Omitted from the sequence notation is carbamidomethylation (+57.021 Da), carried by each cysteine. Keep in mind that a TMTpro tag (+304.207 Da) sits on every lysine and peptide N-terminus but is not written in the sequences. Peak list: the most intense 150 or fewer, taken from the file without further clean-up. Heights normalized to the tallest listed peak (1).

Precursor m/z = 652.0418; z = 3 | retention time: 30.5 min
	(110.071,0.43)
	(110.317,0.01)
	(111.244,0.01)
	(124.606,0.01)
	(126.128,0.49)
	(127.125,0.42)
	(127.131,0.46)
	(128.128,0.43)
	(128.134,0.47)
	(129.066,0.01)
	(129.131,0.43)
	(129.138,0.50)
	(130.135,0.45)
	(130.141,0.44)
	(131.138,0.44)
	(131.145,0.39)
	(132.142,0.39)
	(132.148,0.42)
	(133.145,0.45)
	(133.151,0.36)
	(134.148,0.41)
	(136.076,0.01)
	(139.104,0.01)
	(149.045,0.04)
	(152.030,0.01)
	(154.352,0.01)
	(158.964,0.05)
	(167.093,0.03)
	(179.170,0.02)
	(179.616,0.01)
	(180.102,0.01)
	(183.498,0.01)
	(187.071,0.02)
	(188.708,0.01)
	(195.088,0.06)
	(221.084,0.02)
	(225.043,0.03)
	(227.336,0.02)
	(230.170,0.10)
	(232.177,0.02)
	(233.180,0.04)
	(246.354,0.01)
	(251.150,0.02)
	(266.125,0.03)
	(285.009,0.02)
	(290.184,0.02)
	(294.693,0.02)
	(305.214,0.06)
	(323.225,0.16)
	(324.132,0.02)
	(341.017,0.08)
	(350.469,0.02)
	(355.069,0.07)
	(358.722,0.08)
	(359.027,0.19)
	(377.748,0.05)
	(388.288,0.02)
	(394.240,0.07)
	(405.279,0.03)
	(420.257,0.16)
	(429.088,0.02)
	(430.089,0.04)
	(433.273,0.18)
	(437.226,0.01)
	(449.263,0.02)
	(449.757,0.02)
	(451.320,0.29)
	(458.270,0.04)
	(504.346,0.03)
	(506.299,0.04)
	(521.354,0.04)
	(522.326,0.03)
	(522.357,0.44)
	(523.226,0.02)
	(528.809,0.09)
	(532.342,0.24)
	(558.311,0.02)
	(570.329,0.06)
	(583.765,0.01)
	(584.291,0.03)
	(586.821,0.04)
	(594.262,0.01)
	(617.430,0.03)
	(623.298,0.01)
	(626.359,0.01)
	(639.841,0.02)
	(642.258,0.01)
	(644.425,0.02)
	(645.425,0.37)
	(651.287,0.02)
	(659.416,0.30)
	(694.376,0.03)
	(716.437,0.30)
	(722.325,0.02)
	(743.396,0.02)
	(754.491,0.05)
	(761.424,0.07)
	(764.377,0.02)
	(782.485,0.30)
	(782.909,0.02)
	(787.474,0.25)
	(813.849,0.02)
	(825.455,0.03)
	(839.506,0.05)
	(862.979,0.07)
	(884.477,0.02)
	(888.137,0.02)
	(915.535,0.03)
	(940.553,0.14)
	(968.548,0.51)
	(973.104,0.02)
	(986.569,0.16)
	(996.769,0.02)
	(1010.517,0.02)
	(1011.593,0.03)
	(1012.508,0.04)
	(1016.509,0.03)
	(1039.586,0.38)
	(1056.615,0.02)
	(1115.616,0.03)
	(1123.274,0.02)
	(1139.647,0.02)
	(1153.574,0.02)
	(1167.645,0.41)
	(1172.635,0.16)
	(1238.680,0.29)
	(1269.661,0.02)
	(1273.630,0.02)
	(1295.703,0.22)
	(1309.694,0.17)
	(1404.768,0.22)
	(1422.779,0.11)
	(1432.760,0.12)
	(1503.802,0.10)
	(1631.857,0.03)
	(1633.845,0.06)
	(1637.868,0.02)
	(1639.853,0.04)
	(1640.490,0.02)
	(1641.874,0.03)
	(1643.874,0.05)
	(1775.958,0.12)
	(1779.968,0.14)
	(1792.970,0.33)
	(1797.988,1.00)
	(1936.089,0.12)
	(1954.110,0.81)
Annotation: 451.320 y1, 522.357 y2, 659.416 y3, 716.437 y4, 358.722 y4 2+, 787.474 y5, 394.240 y5 2+, 915.535 y6, 458.270 y6 2+, 986.569 y7, 1115.616 y8, 558.311 y8 2+, 1172.635 y9, 586.821 y9 2+, 1309.694 y10, 1422.779 y11, 761.424 y12 2+, 433.273 b1, 532.342 b2, 645.425 b3, 782.485 b4, 839.506 b5, 420.257 b5 2+, 968.548 b6, 1039.586 b7, 1167.645 b8, 1238.680 b9, 1295.703 b10, 1432.760 b11, 1503.802 b12, 449.757 y6-NH3 2+, 1404.768 y11-H2O, 639.841 b10-NH3 2+, 743.396 b12-H2O 2+, 405.279 a1, 504.346 a2, 617.430 a3, 754.491 a4, 940.553 a6, 1011.593 a7, 1139.647 a8, 1954.110 precursor, 129.066 internal AG, 167.093 internal HG-CO, 187.071 internal GE, 195.088 internal HG, 251.150 internal LH, 266.125 internal AGH, 324.132 internal HGE, 110.071 H immonium, 305.214 whole tag, 126.128 reporter, 127.125 reporter, 127.131 reporter, 128.128 reporter, 128.134 reporter, 129.131 reporter, 129.138 reporter, 130.135 reporter, 130.141 reporter, 131.138 reporter, 131.145 reporter, 132.142 reporter, 132.148 reporter, 133.145 reporter, 133.151 reporter, 134.148 reporter
Peptide call: QVLHGEAQAGHAK, almost certain, 99%
PTMs: only the fixed ones
Calculated monoisotopic mass: 1953.1041 Da
Precursor error: -0.3 ppm
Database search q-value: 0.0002
Protein match: Adenylyltransferase and sulfurtransferase MOCS3 (Mocs3, A0ABK0L1R3)
Species: Rattus norvegicus
Precursor neutral mass: 1953.104 Da
Order not shown by the fragments: none

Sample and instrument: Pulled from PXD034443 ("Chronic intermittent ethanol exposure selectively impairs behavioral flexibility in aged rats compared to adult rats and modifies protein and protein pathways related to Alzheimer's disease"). Source organism: Rattus norvegicus. Conditions of this sample: material: hippocampus; time: young adult (8 weeks old at start); tmt mix: ethanol gavage and water gavage rats; fraction: 2. The protease used was trypsin. Acquired on Q Exactive HF.